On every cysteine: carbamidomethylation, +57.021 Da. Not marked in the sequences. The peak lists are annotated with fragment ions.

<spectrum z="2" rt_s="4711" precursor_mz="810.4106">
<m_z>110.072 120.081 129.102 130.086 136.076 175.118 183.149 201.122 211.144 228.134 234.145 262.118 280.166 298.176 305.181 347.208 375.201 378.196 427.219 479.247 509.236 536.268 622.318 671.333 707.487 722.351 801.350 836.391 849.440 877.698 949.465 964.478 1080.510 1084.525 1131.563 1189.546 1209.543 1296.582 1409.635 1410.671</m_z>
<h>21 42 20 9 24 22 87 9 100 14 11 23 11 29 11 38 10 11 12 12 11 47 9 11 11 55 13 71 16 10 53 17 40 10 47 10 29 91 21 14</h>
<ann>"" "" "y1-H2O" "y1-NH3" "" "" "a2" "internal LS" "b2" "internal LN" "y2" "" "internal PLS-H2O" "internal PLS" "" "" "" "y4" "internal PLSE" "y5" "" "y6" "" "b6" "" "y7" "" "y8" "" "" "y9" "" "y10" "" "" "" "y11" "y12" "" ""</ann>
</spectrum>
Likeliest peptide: LPLSEMLNWGTGSSK (secure)
Modified residues: none
Elemental formula: C71H114N18O23S
Bonds covered: 11 of 14
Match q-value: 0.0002
From protein: RNA (guanine-9-)-methyltransferase domain-containing protein 1 (LOC100577673, A0A7M7GUJ3)
Precursor neutral mass: 1618.807 Da

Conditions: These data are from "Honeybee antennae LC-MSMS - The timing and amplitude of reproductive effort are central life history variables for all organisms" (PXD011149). Source organism: Apis mellifera. The proteins underwent trypsin digestion. Note that the instrument was Q Exactive.